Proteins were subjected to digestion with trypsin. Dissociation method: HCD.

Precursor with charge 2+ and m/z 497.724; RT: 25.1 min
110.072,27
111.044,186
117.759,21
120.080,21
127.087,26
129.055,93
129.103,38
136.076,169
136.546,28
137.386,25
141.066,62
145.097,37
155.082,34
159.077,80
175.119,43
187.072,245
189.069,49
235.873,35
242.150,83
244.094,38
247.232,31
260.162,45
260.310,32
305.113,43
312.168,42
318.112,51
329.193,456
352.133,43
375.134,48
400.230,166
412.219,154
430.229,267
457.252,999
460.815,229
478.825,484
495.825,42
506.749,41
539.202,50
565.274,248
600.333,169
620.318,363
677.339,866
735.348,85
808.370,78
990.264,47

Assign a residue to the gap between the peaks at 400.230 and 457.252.
Observed difference: 57.022. Matching residue: glycine (G). Residue mass: 57.021.

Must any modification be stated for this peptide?
No, nothing to report.

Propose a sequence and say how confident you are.
GEMGYGAPGR, very high, 99%

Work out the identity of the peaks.
| m/z | ion |
|---|---|
| 127.087 | int. PG-CO |
| 136.076 | immonium Y |
| 155.082 | int. PG |
| 159.077 | a2 |
| 175.119 | y1 |
| 187.072 | b2 |
| 189.069 | int. MG |
| 312.168 | y3-NH3 |
| 318.112 | b3 |
| 329.193 | y3 |
| 352.133 | int. MGY |
| 375.134 | b4 |
| 400.230 | y4 |
| 457.252 | y5 |
| 620.318 | y6 |
| 677.339 | y7 |
| 808.370 | y8 |

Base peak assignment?
Ion: y5. m/z: 457.252. Corresponds to the last 5 residues (GAPGR), charge 1+.

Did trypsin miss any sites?
The peptide contains none.

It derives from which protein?
Collagen alpha-1(X) chain (COL10A1, Q03692), residues 189 to 198.